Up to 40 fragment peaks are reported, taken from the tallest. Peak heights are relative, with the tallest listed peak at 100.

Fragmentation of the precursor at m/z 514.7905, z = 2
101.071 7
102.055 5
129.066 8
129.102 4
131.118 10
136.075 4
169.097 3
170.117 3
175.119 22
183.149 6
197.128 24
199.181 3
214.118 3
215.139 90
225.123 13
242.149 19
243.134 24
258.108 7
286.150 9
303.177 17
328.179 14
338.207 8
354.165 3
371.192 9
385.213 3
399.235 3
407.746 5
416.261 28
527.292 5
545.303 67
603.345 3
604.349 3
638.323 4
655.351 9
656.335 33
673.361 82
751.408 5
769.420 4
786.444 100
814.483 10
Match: EILQEIQR, 65%; ELIQEIQR, 35%
I/L variants: identical fragment masses.
Peak annotations, taking the likeliest candidate:
y1 +R: 175.12
y2 +Q: 303.18
y3 +I: 416.26
y4 +E: 545.30
y5 +Q: 673.36
y6 +L: 786.44
b2 +EI: 243.13
y2-NH3: 286.15
y3-NH3: 399.24
y4-H2O: 527.29
y5-H2O: 655.35
y5-NH3: 656.34
y5-H2O²⁺: 328.18
y6-NH3: 769.42
y6-NH3²⁺: 385.21
b2-H2O: 225.12
b3-H2O: 338.21
a1: 102.06
a2: 215.14
int LQ: 242.15
int QE: 258.11
int LQE: 371.19
Q immonium: 101.07

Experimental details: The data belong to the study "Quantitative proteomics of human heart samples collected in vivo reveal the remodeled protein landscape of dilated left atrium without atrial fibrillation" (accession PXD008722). Sample source (organism): Homo sapiens. Experimental condition: material: right atrium biopsy; clinical group: mitral valve regurgitation; fraction: 9. The protein sample was treated with trypsin for digestion. Fragmentation by HCD; spectra measured on Q Exactive.